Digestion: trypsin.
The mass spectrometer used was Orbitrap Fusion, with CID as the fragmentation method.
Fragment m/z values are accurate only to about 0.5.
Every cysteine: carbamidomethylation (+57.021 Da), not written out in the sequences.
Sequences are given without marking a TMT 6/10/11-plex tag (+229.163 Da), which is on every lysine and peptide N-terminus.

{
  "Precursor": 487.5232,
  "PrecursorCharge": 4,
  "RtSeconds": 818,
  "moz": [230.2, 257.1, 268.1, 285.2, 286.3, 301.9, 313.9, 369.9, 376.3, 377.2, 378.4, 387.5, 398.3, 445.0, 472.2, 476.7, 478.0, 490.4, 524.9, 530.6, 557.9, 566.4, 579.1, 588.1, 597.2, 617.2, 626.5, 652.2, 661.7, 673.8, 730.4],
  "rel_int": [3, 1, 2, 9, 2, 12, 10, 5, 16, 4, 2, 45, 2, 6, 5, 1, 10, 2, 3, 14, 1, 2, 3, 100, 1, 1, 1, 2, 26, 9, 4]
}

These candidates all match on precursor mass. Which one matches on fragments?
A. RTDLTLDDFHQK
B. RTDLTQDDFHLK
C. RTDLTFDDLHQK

B - RTDLTQDDFHLK. b and y ions with a match: 7 for A, 14 for B and 8 for C.

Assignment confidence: almost certain, 99%
Interpreted peaks:
* 301.9 = b3(2+)
* 313.9 = y3(2+)
* 376.3 = y1
* 377.2 = y1+i
* 387.5 = y4(2+)
* 445.0 = y5(2+)
* 530.6 = b7(2+)
* 588.1 = b8(2+)
* 661.7 = b9(2+)
* 673.8 = y9(2+)